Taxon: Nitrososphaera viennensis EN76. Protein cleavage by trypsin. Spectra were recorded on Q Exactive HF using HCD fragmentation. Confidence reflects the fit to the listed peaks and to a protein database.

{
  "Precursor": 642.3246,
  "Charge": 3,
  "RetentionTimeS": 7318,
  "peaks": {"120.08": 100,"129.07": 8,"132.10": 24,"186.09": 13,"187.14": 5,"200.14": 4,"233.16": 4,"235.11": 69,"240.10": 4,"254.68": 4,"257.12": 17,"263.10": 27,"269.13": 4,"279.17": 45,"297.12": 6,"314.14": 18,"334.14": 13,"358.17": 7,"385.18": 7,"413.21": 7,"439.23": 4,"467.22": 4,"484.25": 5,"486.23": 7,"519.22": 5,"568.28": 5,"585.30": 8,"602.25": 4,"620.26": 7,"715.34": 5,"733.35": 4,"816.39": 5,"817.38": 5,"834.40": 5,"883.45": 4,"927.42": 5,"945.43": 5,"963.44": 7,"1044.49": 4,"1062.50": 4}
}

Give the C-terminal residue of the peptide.
Leucine or isoleucine, i.e. L/I.

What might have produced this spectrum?
DFAGQTLTEVTAGQQVFL
Posterior probability: 0.99

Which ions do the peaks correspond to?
[(120.08, "F immonium"), (129.07, "int AG"), (132.10, "y1+"), (186.09, "int GQ"), (235.11, "a2+"), (257.12, "int QQ"), (263.10, "b2+"), (279.17, "y2+"), (314.14, "int GQQ"), (334.14, "b3+"), (358.17, "int AGQT"), (385.18, "int AGQQ"), (413.21, "int GQQV"), (519.22, "b5+"), (602.25, "b6-H2O+"), (620.26, "b6+"), (715.34, "b7-H2O+"), (733.35, "b7+"), (816.39, "b8-H2O+"), (834.40, "b8+"), (945.43, "b9-H2O+"), (963.44, "b9+"), (1044.49, "b10-H2O+"), (1062.50, "b10+")]

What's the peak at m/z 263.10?
The peak at m/z 263.10 is b2+: the first 2 residues (DF), charge 1+.

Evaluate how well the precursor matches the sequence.
Error in ppm: -3.0 (calculated m/z 642.3265).

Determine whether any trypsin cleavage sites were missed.
Count: 0.